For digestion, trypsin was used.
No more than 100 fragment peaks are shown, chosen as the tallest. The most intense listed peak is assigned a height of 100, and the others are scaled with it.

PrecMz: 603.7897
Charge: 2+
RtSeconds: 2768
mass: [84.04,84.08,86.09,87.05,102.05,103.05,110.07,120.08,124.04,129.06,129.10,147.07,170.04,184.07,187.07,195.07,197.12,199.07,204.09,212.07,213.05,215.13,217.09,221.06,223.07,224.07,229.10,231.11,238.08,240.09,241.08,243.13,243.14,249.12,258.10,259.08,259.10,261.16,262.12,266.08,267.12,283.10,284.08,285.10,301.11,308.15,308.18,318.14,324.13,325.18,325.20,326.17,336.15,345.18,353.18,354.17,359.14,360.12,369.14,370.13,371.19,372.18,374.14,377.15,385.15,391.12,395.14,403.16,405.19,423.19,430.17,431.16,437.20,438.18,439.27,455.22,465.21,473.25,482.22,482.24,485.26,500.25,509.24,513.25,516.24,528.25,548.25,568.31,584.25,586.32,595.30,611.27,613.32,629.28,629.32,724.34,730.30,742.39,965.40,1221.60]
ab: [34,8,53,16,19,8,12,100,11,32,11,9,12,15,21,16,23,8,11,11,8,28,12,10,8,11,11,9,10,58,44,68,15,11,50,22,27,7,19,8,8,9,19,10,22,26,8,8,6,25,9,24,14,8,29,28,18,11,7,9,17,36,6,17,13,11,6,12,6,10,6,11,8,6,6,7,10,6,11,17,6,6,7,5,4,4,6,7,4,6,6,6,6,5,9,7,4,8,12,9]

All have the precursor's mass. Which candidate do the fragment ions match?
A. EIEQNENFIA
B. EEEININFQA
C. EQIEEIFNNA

Final answer: C, EQIEEIFNNA.

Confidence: 99%
What each peak is: y2 at 204.09 | y3 at 318.14 | y4 at 465.21 | b2 at 258.10 | b3 at 371.19 | b4 at 500.25 | b5 at 629.28 | b6 at 742.39 | y2-NH3 at 187.07 | y3-NH3 at 301.11 | b2-H2O at 240.09 | b2-NH3 at 241.08 | b3-H2O at 353.18 | b3-NH3 at 354.17 | b4-H2O at 482.22 | b5-H2O at 611.27 | b6-H2O at 724.34 | a1 at 102.05 | int IEE at 372.18 | int IEEI at 485.26 | imm. E-H2O at 84.04 | imm. L/I at 86.09